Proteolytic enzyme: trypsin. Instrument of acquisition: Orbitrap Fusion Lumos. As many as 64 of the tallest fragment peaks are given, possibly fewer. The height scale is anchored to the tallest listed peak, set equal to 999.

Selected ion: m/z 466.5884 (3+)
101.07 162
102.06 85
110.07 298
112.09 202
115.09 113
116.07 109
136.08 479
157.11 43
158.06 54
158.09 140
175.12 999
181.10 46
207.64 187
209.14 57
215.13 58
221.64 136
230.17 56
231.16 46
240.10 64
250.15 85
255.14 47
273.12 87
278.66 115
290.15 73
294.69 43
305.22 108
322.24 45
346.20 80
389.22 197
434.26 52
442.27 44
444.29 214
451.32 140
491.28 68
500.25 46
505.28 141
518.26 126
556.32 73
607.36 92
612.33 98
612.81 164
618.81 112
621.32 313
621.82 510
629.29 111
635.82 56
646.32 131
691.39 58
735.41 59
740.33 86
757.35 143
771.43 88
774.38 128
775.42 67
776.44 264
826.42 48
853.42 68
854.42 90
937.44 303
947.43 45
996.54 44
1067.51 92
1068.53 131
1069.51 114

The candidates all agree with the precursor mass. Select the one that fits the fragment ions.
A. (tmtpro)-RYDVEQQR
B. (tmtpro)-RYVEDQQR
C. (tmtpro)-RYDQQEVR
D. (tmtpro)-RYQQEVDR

Chosen: D ((tmtpro)-RYQQEVDR). Match counts for b and y ions: 5 for A, 5 for B, 5 for C and 10 for D.

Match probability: 99%
Peak labels:
- Q immonium, 101.07
- E immonium, 102.06
- R-NH3 immonium, 112.09
- Y immonium, 136.08
- y1-H2O, 157.11
- y1-NH3, 158.09
- y1, 175.12
- b1++, 231.16
- y2-NH3, 273.12
- y2, 290.15
- y3, 389.22
- y4-H2O, 500.25
- b5++, 505.28
- y4, 518.26
- b2-NH3, 607.36
- b7++, 612.33
- y5-NH3, 629.29
- y5, 646.32
- b3-NH3, 735.41
- y6-NH3, 757.35
- y6, 774.38
- y7, 937.44